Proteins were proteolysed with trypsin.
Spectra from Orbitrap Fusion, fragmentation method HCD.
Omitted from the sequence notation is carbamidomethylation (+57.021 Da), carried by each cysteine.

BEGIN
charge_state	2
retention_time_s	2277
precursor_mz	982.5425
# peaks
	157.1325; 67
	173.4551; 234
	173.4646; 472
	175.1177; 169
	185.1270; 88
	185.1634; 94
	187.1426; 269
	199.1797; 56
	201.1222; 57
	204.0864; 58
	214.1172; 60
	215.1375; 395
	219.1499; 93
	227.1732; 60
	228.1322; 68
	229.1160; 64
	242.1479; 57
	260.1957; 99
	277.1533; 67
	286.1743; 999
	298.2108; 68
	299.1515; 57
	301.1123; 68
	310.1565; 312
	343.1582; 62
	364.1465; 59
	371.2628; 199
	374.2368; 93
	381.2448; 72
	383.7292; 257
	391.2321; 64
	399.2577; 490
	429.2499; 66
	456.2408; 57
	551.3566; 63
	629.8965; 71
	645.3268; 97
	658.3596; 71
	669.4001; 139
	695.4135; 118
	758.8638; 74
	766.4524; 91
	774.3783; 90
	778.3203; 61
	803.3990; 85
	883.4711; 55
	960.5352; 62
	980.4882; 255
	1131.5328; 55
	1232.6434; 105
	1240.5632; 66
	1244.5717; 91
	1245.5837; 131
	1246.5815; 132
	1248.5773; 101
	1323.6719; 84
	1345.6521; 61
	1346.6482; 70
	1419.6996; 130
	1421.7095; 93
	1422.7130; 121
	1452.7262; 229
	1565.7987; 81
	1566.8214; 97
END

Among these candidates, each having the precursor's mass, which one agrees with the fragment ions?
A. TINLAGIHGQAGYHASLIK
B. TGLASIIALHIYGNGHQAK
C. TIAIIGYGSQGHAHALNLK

C, peptide TIAIIGYGSQGHAHALNLK. Matched fragment ions of the b and y series: 2 for A, 0 for B and 11 for C.

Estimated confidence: firm
Interpreted peaks:
ion	m/z
a2+	187.1426
b2+	215.1375
y2+	260.1957
b3+	286.1743
internal-IAI	298.2108
a4+	371.2628
y3+	374.2368
b4-H2O+	381.2448
b4+	399.2577
b6-H2O+	551.3566
y6+	695.4135
y7+	766.4524
y9+	960.5352
y12+	1232.6434
y14+	1452.7262
y15+	1565.7987